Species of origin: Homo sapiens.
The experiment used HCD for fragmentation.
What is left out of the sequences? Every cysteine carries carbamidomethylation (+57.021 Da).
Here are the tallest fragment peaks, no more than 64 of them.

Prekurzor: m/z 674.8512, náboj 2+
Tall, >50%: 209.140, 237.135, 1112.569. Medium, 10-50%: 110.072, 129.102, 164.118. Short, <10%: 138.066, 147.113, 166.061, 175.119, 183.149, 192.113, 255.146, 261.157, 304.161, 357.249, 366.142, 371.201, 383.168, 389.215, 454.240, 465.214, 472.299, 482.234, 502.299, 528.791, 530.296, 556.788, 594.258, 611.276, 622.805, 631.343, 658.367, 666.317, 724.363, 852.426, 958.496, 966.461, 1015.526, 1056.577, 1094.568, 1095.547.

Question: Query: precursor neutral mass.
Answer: 1347.688 Da = 2 × (m/z − 1.00728).

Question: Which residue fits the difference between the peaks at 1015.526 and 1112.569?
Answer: The distance between the peaks is 97.043, which fits the residue mass of proline (P), 97.053.

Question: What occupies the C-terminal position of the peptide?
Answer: Lysine (K)

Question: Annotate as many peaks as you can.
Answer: [(147.113, "y1 +K"), (261.157, "y2 +N"), (389.215, "y3 +Q"), (502.299, "y4 +I"), (631.343, "y5 +Q[+0.9840]"), (958.496, "y9"), (1015.526, "y10 +G"), (1112.569, "y11 +P"), (556.788, "y11 2+"), (237.135, "b2 +HV"), (129.102, "y1-H2O"), (1095.547, "y11-NH3"), (209.140, "a2"), (383.168, "internal PGGGN"), (482.234, "internal PGGGNV"), (110.072, "Imm-H")]

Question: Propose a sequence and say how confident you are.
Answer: HVPGGGNVQ[+0.9840]IQNK
Reliability: 0.95

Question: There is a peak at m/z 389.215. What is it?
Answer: m/z: 389.215 | Ion: y3 | Description: the last 3 residues (QNK), charge 1+